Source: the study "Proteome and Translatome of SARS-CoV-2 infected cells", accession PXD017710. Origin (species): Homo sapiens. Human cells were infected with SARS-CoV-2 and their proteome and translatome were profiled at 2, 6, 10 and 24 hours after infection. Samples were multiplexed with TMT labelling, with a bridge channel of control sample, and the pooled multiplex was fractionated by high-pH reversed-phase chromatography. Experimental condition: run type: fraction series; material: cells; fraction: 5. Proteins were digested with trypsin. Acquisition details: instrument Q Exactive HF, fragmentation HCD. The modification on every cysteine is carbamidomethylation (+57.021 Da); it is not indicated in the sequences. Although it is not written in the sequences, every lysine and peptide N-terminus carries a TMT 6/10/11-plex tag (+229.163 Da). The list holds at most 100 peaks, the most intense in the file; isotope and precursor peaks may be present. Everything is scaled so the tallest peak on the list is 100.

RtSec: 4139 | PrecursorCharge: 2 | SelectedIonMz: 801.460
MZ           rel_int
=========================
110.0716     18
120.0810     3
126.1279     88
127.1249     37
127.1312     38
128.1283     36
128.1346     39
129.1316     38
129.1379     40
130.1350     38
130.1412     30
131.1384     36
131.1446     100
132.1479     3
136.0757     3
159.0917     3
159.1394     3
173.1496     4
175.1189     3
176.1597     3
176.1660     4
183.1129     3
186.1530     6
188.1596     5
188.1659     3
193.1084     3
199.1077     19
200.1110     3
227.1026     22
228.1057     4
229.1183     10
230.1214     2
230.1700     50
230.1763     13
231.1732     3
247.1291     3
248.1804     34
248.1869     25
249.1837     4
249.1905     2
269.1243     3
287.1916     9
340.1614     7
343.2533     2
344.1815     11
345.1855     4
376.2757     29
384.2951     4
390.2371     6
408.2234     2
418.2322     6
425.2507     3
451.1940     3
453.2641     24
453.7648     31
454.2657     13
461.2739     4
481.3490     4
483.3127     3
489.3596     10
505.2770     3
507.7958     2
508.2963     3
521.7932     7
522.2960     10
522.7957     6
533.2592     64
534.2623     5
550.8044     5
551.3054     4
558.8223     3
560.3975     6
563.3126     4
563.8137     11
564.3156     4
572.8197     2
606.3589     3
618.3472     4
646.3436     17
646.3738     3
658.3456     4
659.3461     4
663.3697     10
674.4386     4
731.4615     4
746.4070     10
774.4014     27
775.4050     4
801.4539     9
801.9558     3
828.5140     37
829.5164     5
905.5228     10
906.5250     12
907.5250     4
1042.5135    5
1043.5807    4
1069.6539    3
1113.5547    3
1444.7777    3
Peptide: GMDLQPGNALK (0.99)
Molecular formula: C64[13C]8H122N16[15N]2O20S | Monoisotopic mass: 1600.9013 Da | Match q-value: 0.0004 | Taxon: Homo sapiens | Precursor neutral mass: 1600.905 Da
Identified fragments: reporter 126.1279, reporter 127.1249, reporter 127.1312, reporter 128.1283, reporter 128.1346, reporter 129.1316, reporter 129.1379, reporter 130.1350, reporter 130.1412, reporter 131.1384, reporter 131.1446, reporter M+1 132.1479, whole tag 230.1700, whole tag M+1 231.1732, int PGN 269.1243, b(1) 287.1916, int PGNA 340.1614, y(1) 376.2757, a(2) 390.2371, b(2) 418.2322, y(2) 489.3596, b(3) 533.2592, b(3) M+1 534.2623, y(3) 560.3975, a(4) 618.3472, b(4) 646.3436, y(4) 674.4386, y(5) 731.4615, a(5) 746.4070, b(5) 774.4014, b(5) M+1 775.4050, prec^2 801.4539, prec^2 M+1 801.9558, y(6) 828.5140, y(6) M+1 829.5164, b(8) 1042.5135, y(8) 1069.6539, b(9) 1113.5547